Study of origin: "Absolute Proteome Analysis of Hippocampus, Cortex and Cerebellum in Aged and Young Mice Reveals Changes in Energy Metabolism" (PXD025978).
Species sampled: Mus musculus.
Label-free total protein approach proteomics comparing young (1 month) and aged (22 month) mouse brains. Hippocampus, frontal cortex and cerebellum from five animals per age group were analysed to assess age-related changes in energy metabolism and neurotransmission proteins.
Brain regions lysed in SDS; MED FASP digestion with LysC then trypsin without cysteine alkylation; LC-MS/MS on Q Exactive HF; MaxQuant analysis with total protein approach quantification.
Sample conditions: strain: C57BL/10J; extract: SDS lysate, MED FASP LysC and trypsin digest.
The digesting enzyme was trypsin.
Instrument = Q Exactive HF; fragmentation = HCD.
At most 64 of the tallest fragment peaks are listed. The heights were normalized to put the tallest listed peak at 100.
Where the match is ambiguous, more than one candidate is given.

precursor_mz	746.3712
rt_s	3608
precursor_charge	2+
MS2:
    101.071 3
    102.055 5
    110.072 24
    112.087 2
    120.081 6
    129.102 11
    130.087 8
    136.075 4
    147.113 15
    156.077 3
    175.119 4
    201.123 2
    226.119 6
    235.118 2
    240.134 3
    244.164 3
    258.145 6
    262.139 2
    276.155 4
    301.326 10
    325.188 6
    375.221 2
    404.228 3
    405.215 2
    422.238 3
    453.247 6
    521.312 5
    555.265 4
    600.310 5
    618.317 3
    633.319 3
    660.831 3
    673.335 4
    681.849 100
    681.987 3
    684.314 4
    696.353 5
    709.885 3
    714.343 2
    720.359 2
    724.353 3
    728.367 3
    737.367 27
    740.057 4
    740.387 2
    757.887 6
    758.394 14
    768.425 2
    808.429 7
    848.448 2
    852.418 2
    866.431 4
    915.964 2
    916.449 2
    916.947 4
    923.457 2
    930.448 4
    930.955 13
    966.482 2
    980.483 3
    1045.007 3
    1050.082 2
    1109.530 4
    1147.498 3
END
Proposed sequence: EPRWDQSTFIGR - 0.50; or EPRWDQSTFLGR - 0.50
The I/L forms fit the peaks equally well.
Measured neutral mass: 1490.728 Da
Labelled peaks (best match):
imm. Q 101.071
a1 102.055
imm. R-17 112.087
imm. F 120.081
y1 175.119
y9(2+) 555.265
y10(2+) 633.319
y11-17(2+) 673.335
y11(2+) 681.849
b5 684.314
precursor-18(2+) 737.367
y7 808.429
y8 923.457
y9 1109.530
b9 1147.498